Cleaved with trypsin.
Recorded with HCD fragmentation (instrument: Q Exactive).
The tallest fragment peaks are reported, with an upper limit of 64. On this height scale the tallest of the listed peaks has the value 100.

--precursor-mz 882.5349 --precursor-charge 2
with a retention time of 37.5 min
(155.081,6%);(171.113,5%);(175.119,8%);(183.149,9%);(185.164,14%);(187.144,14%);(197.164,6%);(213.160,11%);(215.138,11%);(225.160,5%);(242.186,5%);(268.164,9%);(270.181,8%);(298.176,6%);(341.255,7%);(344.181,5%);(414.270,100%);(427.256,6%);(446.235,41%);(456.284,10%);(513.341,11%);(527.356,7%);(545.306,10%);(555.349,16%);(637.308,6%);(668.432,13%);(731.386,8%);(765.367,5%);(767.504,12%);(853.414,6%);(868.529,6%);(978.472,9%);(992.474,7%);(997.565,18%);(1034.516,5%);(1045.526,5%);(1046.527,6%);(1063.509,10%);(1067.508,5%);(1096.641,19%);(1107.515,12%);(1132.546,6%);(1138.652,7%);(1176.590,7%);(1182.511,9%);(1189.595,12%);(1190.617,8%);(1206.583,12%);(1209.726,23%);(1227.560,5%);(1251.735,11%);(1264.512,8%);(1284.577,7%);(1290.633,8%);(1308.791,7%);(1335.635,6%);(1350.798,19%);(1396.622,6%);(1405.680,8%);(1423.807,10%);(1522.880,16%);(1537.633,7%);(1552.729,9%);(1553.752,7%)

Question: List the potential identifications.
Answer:
1. KIVDVLVEQNIVPGIK, probability 99%

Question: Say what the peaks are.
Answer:
  414.27 y4
  513.34 y5 +V
  868.53 y8 +QNI
  997.57 y9 +E
  1096.64 y10 +V
  1209.73 y11 +L
  1308.79 y12 +V
  1423.81 y13 +D
  1522.88 y14 +V
  242.19 b2 +KI
  341.26 b3 +V
  456.28 b4 +D
  555.35 b5 +V
  668.43 b6 +L
  767.50 b7 +V
  1138.65 b10 +EQN
  1251.74 b11 +I
  1350.80 b12 +V
  225.16 b2-NH3
  527.36 a5
  155.08 internal-PG
  171.11 internal-GI
  185.16 internal-IV-CO
  213.16 internal-IV
  268.16 internal-PGI
  427.26 internal-IVDV